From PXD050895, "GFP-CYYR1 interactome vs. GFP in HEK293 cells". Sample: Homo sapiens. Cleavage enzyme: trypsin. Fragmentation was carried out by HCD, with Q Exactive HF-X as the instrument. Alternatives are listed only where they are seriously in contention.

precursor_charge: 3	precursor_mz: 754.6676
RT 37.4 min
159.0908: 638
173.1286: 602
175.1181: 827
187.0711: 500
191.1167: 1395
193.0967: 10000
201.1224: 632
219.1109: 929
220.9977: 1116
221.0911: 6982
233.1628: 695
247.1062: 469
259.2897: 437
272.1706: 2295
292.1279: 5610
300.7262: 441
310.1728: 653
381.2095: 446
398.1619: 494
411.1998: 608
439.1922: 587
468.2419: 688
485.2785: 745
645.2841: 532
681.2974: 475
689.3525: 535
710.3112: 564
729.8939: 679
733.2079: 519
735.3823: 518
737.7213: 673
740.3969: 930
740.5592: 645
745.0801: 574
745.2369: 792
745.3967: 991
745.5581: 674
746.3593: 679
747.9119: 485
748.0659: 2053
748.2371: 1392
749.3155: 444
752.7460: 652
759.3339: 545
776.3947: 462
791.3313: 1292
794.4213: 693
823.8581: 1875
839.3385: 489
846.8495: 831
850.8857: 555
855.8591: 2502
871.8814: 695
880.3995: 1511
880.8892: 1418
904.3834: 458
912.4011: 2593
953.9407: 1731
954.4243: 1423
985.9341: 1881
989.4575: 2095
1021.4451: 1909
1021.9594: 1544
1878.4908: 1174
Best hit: GYAFIEYEHERDM[+15.9949]HSAYK
Assignment confidence: firm
Molecular formula: C101H140N26O32S
Calculated mass: 2260.9848 Da
Precursor error: -1.7 ppm
Share of listed intensity explained: 57%
Backbone bonds with an ion: 9 of 17
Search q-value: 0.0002
Protein match: U1 small nuclear ribonucleoprotein 70 kDa (SNRNP70, P08621)
Position in protein: 145-162
Stretches of unproven order: G1-Y2, Y7-E8, H9-H14, Y17-K18
Assignments:
mz,ion
193.0967,a(2)
221.0911,b(2)
292.1279,b(3)
912.4011,y(14)^2
855.8591,y(13)^2
989.4575,y(16)-CH4SO^2
1021.4451,y(16)^2
985.9341,y(15)^2
823.8581,y(13)-CH4SO^2
880.3995,y(14)-CH4SO^2
191.1167,int. AF-CO
791.3313,y(12)^2
219.1109,int. AF
846.8495,y(13)-H2O^2
468.2419,y(4)
310.1728,y(2)
411.1998,a(4)
439.1922,b(4)
759.3339,y(12)-CH4SO^2
645.2841,y(10)^2
381.2095,y(3)